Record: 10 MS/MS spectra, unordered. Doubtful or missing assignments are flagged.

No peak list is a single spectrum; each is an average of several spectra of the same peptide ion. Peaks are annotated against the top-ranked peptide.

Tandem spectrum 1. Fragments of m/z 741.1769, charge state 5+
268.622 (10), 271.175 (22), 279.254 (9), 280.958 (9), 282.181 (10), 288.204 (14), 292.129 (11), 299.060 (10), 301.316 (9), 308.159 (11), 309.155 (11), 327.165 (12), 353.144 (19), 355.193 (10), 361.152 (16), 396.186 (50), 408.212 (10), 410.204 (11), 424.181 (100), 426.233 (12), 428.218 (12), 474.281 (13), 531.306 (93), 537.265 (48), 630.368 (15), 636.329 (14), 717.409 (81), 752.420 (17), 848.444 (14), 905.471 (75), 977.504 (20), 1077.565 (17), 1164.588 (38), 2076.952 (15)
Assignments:
288.204 y2 +IR
474.281 y3 +W
531.306 y4 +G
630.368 y5 +V
717.409 y6 +S
848.444 y7 +M
905.471 y8 +G
1077.565 y10 +TA
1164.588 y11 +S
271.175 y2-NH3
353.144 b4-H2O
424.181 b5-H2O
537.265 b6-H2O
636.329 b7-H2O
282.181 internal-PAL
292.129 internal-FSG
361.152 internal-TAGM
Assignment: ESGPALVKPTQ[Deamidated]TLTLTC[Carbamidomethyl]TFSGFSLSTAGMSVGWIR
Match confidence: 0.90
Formula: C164H261N41O52S2; Calculated monoisotopic mass: 3700.8481 Da; Backbone bonds with an ion: 9 of 34; Residues the ladder does not order: E1-L24, T26-A27, I34-R35

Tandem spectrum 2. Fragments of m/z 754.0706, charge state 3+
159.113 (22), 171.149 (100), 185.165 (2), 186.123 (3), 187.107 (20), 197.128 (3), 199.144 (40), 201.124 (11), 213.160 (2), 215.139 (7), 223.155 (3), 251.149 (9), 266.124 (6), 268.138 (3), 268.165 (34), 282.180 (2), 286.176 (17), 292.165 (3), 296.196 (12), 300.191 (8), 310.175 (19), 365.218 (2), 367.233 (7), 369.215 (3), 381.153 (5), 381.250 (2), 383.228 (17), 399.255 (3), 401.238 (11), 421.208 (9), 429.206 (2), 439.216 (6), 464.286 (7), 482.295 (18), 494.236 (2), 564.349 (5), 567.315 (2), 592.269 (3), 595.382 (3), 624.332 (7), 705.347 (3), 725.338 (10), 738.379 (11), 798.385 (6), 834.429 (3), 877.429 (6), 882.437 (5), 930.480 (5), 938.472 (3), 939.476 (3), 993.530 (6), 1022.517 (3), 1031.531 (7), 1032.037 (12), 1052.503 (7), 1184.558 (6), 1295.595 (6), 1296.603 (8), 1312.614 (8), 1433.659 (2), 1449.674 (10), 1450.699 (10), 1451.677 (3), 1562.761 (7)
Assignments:
310.175 y2 +YK
439.216 y3 +E
567.315 y4 +K
624.332 y5 +G
738.379 y6 +N
1296.603 y10
1449.674 y11 +H[Oxidation]
725.338 y11++
1562.761 y12 +L
938.472 y15++ +LTV
1031.531 y17++ +SV
199.144 b2 +VV
286.176 b3 +S
292.165 y2-H2O
421.208 y3-H2O
834.429 y7-NH3
1022.517 y17-H2O++
268.165 b3-H2O
367.233 b4-H2O
171.149 a2
159.113 internal-VS-CO
185.165 internal-VL-CO
186.123 internal-GK
187.107 internal-VS
197.128 internal-LT-H2O
201.124 internal-TV
213.160 internal-VL
215.139 internal-LT
282.180 internal-SVL-H2O
300.191 internal-SVL
399.255 internal-VSVL
401.238 internal-SVLT
429.206 internal-NGKE
1032.037 y17++ M+1
1450.699 y11 M+1
Assignment: VVSVLTVLH[Oxidation]QDW[Oxidation]LNGKEYK
Match confidence: 0.99
Formula: C103H162N26O31; Calculated monoisotopic mass: 2259.1899 Da; Backbone bonds with an ion: 11 of 18; Residues the ladder does not order: L5-V7, Q10-L13, Y18-K19

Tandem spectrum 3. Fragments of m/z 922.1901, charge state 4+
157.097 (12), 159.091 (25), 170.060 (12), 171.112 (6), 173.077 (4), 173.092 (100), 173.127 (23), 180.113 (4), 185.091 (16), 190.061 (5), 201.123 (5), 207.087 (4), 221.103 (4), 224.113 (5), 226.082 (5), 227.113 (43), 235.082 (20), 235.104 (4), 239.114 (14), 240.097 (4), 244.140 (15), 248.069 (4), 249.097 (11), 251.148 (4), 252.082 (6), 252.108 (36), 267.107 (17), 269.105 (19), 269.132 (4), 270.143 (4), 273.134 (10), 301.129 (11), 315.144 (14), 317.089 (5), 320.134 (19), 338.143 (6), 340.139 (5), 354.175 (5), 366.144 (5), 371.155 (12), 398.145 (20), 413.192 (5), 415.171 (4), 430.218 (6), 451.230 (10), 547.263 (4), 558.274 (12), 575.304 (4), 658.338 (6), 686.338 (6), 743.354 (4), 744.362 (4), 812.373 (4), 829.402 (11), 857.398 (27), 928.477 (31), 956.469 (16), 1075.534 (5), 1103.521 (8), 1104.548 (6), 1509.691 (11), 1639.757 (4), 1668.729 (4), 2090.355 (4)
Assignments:
173.092 y2 +PG
1075.534 y19++
244.140 b2 +SR
430.218 b3 +W
558.274 b4 +Q
686.338 b5 +Q
743.354 b6 +G
857.398 b7 +N
956.469 b8 +V
1103.521 b9 +F
227.113 b2-NH3
413.192 b3-NH3
658.338 a5
829.402 a7
928.477 a8
320.134 internal-HEA-H2O
338.143 internal-HEA
398.145 internal-MHE
415.171 internal-NHY
451.230 internal-HEAL
159.091 immonium W
Assignment: SRWQQGNVFSC[Carbamidomethyl]SVMHEALHNHYTQKSLSLSPG
Match confidence: 0.90
Formula: C159H241N49O49S2; Calculated monoisotopic mass: 3684.7314 Da; Backbone bonds with an ion: 10 of 31; Residues the ladder does not order: S1-R2, S10-V13, M14-S30, P31-G32

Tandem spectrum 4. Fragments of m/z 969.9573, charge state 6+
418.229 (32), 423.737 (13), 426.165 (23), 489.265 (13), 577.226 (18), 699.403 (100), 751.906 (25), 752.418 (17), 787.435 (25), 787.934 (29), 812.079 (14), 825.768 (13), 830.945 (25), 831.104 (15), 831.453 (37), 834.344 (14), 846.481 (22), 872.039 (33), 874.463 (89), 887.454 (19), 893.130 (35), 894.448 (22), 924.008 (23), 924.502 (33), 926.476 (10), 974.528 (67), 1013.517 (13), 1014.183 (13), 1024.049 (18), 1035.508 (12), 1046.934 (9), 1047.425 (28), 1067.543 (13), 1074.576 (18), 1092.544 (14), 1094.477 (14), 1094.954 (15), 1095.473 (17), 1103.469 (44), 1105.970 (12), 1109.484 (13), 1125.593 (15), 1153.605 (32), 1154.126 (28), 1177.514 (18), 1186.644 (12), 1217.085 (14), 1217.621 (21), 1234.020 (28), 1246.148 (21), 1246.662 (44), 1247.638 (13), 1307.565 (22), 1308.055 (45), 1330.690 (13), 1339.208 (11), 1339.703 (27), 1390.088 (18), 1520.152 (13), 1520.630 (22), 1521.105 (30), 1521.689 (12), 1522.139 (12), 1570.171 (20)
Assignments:
418.229 y4
489.265 y5 +A
699.403 y7 +PL
846.481 y8 +F
423.737 y8++
1186.644 y12
751.906 y15++ +STK
787.435 y16++ +A
830.945 y17++ +S
874.463 y18++ +S
924.008 y19++ +V
974.528 y20++ +T
1024.049 y21++ +V
1074.576 y22++ +T
1153.605 y24++ +GT
1217.621 y25++ +Q
812.079 y25+++
1246.148 y26++ +G
831.104 y26+++
1339.208 y27++ +W
893.130 y27+++
1013.517 y30+++ +FDV
577.226 b5
1046.934 b18++
1103.469 b19++ +I
1234.020 b21++ +FN
1307.565 b22++ +F
1520.152 b25++ +YFD
1330.690 y27-NH3++
1094.477 b19-H2O++
1094.954 b19-NH3++
426.165 internal-YFD
752.418 y15++ M+1
787.934 y16++ M+1
831.453 y26+++ M+1
924.502 y19++ M+1
1095.473 b19-NH3++ M+1
1246.662 y26++ M+1
1308.055 b22++ M+1
1339.703 y27++ M+1
1520.630 b25++ M+1
Assignment: VTNM[Oxidation]DPADTATYYC[Carbamidomethyl]ARDMIFNFYFDVWGQGTTVTVSSASTKGPSVFPLAPSSK
Match confidence: 0.75
Also possible: VTNMDPADTATYYC[Carbamidomethyl]ARDM[Oxidation]IFNFYFDVWGQGTTVTVSSASTKGPSVFPLAPSSK (prob. 0.10)

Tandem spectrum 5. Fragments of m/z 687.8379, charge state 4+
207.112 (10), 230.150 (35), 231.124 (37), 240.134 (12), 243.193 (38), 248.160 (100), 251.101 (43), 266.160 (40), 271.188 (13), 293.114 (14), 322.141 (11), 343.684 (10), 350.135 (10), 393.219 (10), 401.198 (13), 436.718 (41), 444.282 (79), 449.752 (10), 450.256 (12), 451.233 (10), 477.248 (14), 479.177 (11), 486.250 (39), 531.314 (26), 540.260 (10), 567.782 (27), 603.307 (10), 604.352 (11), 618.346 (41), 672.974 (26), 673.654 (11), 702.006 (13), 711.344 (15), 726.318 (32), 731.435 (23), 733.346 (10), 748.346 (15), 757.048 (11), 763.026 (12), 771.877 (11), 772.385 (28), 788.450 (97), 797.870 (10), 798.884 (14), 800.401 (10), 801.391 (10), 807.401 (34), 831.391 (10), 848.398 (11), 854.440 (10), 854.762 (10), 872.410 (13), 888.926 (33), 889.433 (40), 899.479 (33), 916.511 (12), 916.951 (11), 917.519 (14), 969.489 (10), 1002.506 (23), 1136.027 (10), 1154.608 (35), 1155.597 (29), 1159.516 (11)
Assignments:
248.160 y2 +TK
444.282 y4 +PV
531.314 y5 +S
266.160 y5++
618.346 y6 +S
731.435 y7 +L
788.450 y8 +G
1155.597 y11 +THQ[Deamidated]
772.385 y14++ +C[Carbamidomethyl]EV
889.433 y16++ +YA
800.401 y21+++
854.762 y22+++ +Y
350.135 b3 +ADY
479.177 b4 +E
436.718 b7++ +KHK
486.250 b8++ +V
567.782 b9++ +Y
603.307 b10++ +A
230.150 y2-H2O
899.479 y9-H2O
798.884 y15-H2O++
726.318 b6-H2O
477.248 b8-H2O++
322.141 a3
293.114 internal-YE
Assignment: ADYEKHKVYAC[Carbamidomethyl]EVTHQ[Deamidated]GLSSPVTK
Match confidence: 0.99
Formula: C120H186N32O40S; Calculated monoisotopic mass: 2747.3225 Da; Backbone bonds with an ion: 14 of 23; Residues the ladder does not order: A1-D2, K5-K7, C11-V13, T14-Q16, P21-V22, T23-K24

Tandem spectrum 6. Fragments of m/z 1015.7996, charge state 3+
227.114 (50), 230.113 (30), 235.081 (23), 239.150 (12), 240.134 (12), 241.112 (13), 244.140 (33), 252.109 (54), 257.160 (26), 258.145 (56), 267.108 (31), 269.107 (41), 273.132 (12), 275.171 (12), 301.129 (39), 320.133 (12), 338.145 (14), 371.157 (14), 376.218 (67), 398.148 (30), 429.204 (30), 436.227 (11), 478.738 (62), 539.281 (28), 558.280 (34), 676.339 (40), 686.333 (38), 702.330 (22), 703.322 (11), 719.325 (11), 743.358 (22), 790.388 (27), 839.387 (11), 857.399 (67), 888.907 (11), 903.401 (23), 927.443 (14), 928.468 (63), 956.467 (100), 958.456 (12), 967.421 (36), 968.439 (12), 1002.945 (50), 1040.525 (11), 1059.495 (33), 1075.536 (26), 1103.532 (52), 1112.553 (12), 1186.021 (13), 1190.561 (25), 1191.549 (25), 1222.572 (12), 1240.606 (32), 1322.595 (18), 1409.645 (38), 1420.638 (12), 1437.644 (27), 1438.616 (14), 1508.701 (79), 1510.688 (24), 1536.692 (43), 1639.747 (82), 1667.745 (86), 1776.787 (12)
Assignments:
275.171 y2 +QK
376.218 y3 +T
539.281 y4 +Y
676.339 y5 +H
1112.553 y9
244.140 b2 +SR
558.280 b4 +WQ
686.333 b5 +Q
743.358 b6 +G
857.399 b7 +N
429.204 b7++
956.467 b8 +V
478.738 b8++
1103.532 b9 +F
1190.561 b10 +S
1437.644 b12 +C[Carbamidomethyl]S
719.325 b12++
1536.692 b13 +V
1667.745 b14 +M
967.421 b16++ +HE
1002.945 b17++ +A
1059.495 b18++ +L
257.160 y2-H2O
258.145 y2-NH3
227.114 b2-NH3
839.387 b7-H2O
928.468 a8
1075.536 a9
1409.645 a12
1508.701 a13
1639.747 a14
230.113 internal-TQ
241.112 internal-MH-CO
267.108 internal-HE
269.107 internal-MH
273.132 internal-HY-CO
301.129 internal-HY
320.133 internal-HEA-H2O
338.145 internal-HEA
398.148 internal-MHE
1191.549 b10 M+1
Assignment: SRWQQGNVFSC[Carbamidomethyl]SVMHEALHN[Deamidated]HYTQK
Match confidence: 0.99
Formula: C131H193N41O40S2; Calculated monoisotopic mass: 3044.3770 Da; Backbone bonds with an ion: 18 of 24; Residues the ladder does not order: S1-R2, W3-Q4, C11-S12, H15-E16, H19-N20, Q24-K25

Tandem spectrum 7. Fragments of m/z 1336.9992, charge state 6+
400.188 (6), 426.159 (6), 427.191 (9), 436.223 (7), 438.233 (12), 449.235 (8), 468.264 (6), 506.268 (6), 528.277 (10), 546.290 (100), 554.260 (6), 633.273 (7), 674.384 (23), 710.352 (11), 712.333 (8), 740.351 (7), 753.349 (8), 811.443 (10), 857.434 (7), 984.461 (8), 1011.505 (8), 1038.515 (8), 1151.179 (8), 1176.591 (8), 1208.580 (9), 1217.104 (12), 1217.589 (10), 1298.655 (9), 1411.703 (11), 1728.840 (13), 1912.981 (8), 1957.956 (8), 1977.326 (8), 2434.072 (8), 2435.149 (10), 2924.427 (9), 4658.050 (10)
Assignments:
449.235 y4
546.290 y5 +P
674.384 y6 +K
811.443 y7 +H
1411.703 y12
1038.515 y18++
1217.589 y22++
1728.840 b17
528.277 y5-H2O
1208.580 y22-H2O++
400.188 internal-PSNT
426.159 internal-DYF
506.268 internal-VKDY
554.260 internal-KDYF
Assignment: STSGGTAALGC[Carbamidomethyl]LVKDYFPEPVTVSWNSGALTSGVHTFPAVLQSSGLYSLSSVVTVPSSSLGTQ[Deamidated]TYIC[Carbamidomethyl]NVNHKPSNTK
Match confidence: 0.20
Also possible: STSGGTAALGC[Carbamidomethyl]LVKDYFPEPVTVSWNSGALTSGVHTFPAVLQ[Deamidated]SSGLYSLSSVVTVPSSSLGTQTYIC[Carbamidomethyl]NVNHKPSNTK (prob. 0.20); STSGGTAALGC[Carbamidomethyl]LVKDYFPEPVTVSWN[Deamidated]SGALTSGVHTFPAVLQSSGLYSLSSVVTVPSSSLGTQTYIC[Carbamidomethyl]NVNHKPSNTK (prob. 0.15); other (prob. 0.45)

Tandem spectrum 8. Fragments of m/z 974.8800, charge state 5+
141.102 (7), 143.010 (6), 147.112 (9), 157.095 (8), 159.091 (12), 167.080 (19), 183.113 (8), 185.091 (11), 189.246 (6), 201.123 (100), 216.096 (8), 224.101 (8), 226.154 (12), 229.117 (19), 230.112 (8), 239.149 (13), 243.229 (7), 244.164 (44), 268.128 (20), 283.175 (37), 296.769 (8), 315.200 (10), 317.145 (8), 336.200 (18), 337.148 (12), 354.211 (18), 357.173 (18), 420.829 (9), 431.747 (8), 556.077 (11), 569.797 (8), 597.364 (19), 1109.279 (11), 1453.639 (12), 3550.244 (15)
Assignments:
147.112 y1 +K
244.164 y2 +P
315.200 y3 +A
597.364 y6 +PGK
229.117 b2 +DI
357.173 b3 +Q
226.154 y2-H2O
201.123 a2
157.095 internal-VG
167.080 internal-SP-H2O
185.091 internal-SP
216.096 internal-QS
230.112 internal-TQ
283.175 internal-KPG
317.145 internal-TQS
354.211 internal-QKP
159.091 immonium W
Assignment: DIQMTQSPSTLSASVGDRVTITC[Carbamidomethyl]SASSRVGYM[Oxidation]HWYQQKPGKAPK
Match confidence: 0.25
Also possible: DIQM[Oxidation]TQSPSTLSASVGDRVTITC[Carbamidomethyl]SASSRVGYMHWYQQKPGKAPK (prob. 0.15); DIQMTQSPSTLSASVGDRVTITC[Carbamidomethyl]SASSRVGYMHW[Oxidation]YQQKPGKAPK (prob. 0.10); DIQMTQSPSTLSASVGDRVTITC[Carbamidomethyl]SASSRVGYMH[Oxidation]WYQQKPGKAPK (prob. 0.05); other (prob. 0.45)

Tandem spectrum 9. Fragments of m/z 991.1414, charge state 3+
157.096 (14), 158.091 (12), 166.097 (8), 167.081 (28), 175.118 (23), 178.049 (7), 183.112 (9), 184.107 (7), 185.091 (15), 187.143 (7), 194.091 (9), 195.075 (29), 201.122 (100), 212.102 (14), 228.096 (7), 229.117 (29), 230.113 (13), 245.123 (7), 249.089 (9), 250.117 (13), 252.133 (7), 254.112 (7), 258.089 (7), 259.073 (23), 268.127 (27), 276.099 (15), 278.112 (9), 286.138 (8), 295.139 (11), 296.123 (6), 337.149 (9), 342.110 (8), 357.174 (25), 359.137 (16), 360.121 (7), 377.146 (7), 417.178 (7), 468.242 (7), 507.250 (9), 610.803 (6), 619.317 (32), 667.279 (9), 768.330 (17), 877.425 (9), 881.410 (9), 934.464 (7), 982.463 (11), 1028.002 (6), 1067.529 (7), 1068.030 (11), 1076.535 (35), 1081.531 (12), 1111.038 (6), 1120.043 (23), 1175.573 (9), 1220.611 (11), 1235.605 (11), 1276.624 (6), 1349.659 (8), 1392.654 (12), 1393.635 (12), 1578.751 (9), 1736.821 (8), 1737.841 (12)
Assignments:
175.118 y1 +R
507.250 y5
667.279 y6 +C[Carbamidomethyl]
768.330 y7 +T
881.410 y8 +I
982.463 y9 +T
1081.531 y10 +V
619.317 y11++ +R
877.425 y17++
1028.002 y20++ +STL
1076.535 y21++ +P
1120.043 y22++ +S
229.117 b2 +DI
357.174 b3 +Q
158.091 y1-NH3
245.123 y2-NH3
1220.611 y11-NH3
610.803 y11-NH3++
1392.654 y13-NH3
1578.751 y15-NH3
1736.821 y17-NH3
1067.529 y21-H2O++
1068.030 y21-NH3++
1111.038 y22-H2O++
1175.573 y23-NH3++
201.122 a2
157.096 internal-VG
167.081 internal-SP-H2O
185.091 internal-SP
212.102 internal-TQ-H2O
230.113 internal-TQ
249.089 internal-M[Oxidation]T
268.127 internal-PST-H2O
276.099 internal-QM[Oxidation]
286.138 internal-PST
359.137 internal-QM[Oxidation]T-H2O
377.146 internal-QM[Oxidation]T
1393.635 y13-NH3 M+1
1737.841 y17-NH3 M+1
Assignment: DIQM[Oxidation]TQSPSTLSASVGDRVTITC[Carbamidomethyl]SASSR
Match confidence: 0.99
Formula: C118H203N37O48S2; Calculated monoisotopic mass: 2970.4023 Da; Backbone bonds with an ion: 14 of 27; Residues the ladder does not order: D1-I2, M4-Q6, S9-L11, S12-D17, S24-S27

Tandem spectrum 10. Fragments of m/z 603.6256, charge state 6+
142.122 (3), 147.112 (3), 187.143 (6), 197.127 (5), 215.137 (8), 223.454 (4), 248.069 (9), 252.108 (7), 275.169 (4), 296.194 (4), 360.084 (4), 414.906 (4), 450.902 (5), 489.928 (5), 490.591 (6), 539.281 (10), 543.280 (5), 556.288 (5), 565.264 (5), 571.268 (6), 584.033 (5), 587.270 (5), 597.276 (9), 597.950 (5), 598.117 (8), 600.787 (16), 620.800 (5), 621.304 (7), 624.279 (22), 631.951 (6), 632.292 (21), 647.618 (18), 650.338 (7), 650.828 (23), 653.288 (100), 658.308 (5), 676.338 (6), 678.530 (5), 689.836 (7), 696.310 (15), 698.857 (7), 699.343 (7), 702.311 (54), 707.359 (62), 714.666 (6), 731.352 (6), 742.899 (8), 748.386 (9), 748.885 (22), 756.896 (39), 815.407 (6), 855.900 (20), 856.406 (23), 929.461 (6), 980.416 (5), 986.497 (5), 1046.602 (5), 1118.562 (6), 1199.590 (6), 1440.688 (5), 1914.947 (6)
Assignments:
147.112 y1 +K
275.169 y2 +Q
539.281 y4 +YT
676.338 y5 +H
556.288 y9++
620.800 y10++ +E
855.900 y14++
624.279 y15+++ +C[Carbamidomethyl]
653.288 y16+++ +S
702.311 y17+++ +F
215.137 b2 +LT
650.338 b11++
707.359 b12++ +N
756.896 b13++ +V
197.127 b2-H2O
296.194 b3-H2O
748.386 b13-NH3++
187.143 a2
600.787 precursor-NH3^6
248.069 internal-SC[Carbamidomethyl]
252.108 internal-HN
621.304 y10++ M+1
856.406 y14++ M+1
Assignment: LTVDKSRWQQGNVFSC[Carbamidomethyl]SVM[Oxidation]HEALHNHYTQK
Match confidence: 0.70
Also possible: LTVDKSRWQQGNVFSC[Carbamidomethyl]SVMH[Oxidation]EALHNHYTQK (prob. 0.15); other (prob. 0.15)

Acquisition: Fragmentation mode: HCD.